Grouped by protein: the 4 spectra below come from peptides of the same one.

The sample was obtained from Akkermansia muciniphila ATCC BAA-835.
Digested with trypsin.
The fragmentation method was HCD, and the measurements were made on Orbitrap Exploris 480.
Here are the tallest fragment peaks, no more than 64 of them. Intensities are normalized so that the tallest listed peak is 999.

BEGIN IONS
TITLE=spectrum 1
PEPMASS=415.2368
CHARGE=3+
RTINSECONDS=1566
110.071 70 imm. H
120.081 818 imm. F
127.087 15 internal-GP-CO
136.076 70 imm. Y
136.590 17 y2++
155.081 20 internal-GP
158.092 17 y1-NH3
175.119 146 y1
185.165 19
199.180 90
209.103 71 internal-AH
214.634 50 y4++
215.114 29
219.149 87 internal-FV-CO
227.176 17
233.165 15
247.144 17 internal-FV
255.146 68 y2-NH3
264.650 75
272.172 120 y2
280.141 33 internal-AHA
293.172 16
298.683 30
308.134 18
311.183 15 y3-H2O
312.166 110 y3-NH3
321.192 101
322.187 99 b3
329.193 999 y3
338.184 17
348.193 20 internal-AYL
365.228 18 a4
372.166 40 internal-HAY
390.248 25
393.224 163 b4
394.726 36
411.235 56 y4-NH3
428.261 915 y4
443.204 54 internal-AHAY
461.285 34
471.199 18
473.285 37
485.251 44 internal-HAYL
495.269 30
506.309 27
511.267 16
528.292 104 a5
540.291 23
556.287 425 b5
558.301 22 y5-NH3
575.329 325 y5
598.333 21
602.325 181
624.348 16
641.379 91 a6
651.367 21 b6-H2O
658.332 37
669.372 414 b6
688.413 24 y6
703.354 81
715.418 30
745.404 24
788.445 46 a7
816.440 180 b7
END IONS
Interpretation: LAHAYLFVGPR [almost certain, 99%]

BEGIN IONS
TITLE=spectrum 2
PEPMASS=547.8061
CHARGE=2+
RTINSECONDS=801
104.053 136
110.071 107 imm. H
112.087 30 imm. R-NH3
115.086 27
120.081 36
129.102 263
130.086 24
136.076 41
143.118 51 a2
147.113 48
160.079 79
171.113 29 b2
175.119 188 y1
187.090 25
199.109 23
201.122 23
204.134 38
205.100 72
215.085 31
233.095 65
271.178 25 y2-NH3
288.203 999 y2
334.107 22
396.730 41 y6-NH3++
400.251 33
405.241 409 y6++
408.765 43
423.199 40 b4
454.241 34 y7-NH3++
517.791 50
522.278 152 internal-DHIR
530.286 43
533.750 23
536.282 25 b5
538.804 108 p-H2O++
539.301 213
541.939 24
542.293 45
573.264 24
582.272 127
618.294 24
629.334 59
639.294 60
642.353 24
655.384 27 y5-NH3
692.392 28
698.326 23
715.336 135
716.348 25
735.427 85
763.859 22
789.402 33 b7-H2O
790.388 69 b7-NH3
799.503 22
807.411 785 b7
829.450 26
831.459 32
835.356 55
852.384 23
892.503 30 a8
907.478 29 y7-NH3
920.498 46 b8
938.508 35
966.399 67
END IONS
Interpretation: GIDHIRDLR [almost certain, 99%]

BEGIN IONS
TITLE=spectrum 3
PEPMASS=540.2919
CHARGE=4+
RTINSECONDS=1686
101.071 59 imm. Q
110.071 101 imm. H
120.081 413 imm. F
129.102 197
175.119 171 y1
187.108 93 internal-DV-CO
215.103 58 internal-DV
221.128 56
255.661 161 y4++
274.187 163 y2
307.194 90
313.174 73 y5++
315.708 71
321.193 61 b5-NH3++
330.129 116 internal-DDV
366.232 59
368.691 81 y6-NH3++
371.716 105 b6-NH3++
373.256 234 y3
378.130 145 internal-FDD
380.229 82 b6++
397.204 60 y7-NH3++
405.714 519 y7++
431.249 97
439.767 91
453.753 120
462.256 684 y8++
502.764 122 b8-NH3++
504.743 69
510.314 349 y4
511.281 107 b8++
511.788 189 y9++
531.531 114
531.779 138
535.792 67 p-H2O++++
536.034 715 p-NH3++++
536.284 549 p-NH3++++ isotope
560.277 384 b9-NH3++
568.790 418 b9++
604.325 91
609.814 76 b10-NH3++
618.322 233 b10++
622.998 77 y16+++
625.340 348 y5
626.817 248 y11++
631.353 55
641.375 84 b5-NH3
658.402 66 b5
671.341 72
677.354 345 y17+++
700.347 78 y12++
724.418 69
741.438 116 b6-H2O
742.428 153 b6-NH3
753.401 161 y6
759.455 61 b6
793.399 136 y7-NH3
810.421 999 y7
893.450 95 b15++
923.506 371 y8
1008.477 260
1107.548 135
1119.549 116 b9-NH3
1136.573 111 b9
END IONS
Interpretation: KYRPLTFDDVLGQDHVVR [almost certain, 99%]

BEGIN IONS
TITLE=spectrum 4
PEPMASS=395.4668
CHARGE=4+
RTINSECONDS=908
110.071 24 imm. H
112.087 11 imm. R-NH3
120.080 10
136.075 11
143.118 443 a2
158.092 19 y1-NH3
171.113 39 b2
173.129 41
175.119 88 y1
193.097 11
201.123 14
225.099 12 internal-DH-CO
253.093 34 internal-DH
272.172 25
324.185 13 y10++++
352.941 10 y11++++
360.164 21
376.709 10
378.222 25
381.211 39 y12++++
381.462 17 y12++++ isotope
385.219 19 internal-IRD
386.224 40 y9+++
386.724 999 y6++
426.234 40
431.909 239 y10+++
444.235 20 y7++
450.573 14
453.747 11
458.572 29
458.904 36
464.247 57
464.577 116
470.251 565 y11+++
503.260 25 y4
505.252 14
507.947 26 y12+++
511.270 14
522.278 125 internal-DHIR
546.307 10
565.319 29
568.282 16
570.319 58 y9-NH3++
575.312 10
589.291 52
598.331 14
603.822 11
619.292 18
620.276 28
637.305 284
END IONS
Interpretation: GIDHIRDLRDNVR [almost certain, 99%]

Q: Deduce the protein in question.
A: DNA polymerase III subunit gamma/tau (dnaX, B2URG8).

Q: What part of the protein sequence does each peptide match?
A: KYRPLTFDDVLGQDHVVR (9-26), LAHAYLFVGPR (37-47), GIDHIRDLR (100-108), GIDHIRDLRDNVR (100-112).

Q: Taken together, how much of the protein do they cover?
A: The peptides include 42 of the 732 residues of the protein (6%).